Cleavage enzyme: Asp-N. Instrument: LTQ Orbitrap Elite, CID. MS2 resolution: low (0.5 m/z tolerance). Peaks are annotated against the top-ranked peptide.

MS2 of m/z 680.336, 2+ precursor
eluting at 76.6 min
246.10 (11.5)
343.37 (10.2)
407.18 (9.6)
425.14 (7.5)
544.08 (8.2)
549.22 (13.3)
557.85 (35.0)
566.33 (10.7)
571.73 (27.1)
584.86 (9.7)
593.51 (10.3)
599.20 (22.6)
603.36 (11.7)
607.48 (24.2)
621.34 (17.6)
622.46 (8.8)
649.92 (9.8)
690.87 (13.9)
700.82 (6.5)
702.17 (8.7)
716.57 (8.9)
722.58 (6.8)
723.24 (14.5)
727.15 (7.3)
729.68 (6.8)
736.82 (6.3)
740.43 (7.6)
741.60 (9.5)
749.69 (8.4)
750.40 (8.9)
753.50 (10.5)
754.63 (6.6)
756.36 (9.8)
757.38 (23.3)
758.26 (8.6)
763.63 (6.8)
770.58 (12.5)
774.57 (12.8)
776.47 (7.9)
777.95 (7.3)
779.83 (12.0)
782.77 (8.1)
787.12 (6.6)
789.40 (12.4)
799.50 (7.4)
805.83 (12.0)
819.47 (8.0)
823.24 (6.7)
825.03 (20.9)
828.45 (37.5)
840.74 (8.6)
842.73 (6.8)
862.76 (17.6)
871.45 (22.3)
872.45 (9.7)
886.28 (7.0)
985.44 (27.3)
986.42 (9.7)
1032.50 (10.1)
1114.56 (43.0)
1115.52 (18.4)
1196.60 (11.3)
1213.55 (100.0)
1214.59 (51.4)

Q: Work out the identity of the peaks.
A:
- 1213.55: b10
- 1214.59: b10 13C
- 1114.56: b9
- 557.85: b9^2
- 985.44: b8
- 607.48: b10^2
- 757.38: b6
- 871.45: b7
- 1115.52: b9 13C
- 789.40: y6
- 603.36: y5
- 246.10: y2
- 1196.60: b10-NH3
- 566.33: y9^2
- 1032.50: y8
- 872.45: b7 13C
- 986.42: b8 13C
- 758.26: b6 13C
- 740.43: b6-NH3

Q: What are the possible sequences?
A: DIVSRWNNEVQ
How sure: 0.99
Lower-ranked matches: nothing close

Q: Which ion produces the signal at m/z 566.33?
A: m/z 566.33 is labelled y9^2, which refers to the last 9 residues (VSRWNNEVQ), charge 2+.

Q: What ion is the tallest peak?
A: You are looking at b10 at m/z 1213.55, which corresponds to the first 10 residues (DIVSRWNNEV), charge 1+.

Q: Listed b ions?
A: b6, b7, b8, b9 and b10.

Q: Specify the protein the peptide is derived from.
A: Probable coatomer subunit gamma (sec21, P87140), residues 169 to 179.